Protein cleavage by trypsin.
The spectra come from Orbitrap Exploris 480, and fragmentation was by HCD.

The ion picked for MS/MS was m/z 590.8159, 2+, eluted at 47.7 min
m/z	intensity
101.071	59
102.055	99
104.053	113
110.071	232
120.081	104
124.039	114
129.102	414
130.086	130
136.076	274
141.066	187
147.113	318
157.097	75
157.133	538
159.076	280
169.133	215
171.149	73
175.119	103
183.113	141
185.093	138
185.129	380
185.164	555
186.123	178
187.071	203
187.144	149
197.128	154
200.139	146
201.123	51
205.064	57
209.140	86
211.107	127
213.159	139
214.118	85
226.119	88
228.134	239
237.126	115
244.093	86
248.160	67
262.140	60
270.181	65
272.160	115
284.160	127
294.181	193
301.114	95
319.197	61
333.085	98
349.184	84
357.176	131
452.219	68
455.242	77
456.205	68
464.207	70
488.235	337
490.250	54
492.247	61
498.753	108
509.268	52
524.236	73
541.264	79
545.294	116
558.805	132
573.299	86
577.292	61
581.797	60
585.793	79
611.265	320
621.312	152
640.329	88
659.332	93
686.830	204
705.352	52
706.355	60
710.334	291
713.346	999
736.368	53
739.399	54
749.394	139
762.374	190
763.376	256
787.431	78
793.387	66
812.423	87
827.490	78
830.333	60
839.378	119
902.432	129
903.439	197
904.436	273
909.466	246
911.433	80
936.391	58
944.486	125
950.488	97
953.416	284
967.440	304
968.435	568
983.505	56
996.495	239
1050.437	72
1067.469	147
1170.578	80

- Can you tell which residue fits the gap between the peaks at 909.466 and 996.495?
  The spacing of 87.029 matches serine (S), whose residue mass is 87.032.

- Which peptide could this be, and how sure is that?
  AISPVPQPEDK
Posterior probability: 0.99

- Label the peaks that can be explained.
  101.07: immonium Q; 102.06: immonium E; 129.10: y1-H2O; 130.09: y1-NH3; 147.11: y1; 157.13: a2; 185.13: b2; 262.14: y2; 272.16: b3; 284.16: int(SPV); 294.18: int(PVP); 357.18: y6²⁺; 455.24: y8²⁺; 488.24: y4; 498.75: y9²⁺; 713.35: y6; 909.47: y8; 996.50: y9
Probable second peptide in the scan: GENVMAGYYKNPEATK, 3+, precursor 591.28. Ions: 187.07: b2; 248.16: y2; 301.11: b3; 319.20: y3; 545.29: y5; 659.33: y6; 787.43: y7; 950.49: y8; 1170.58: y10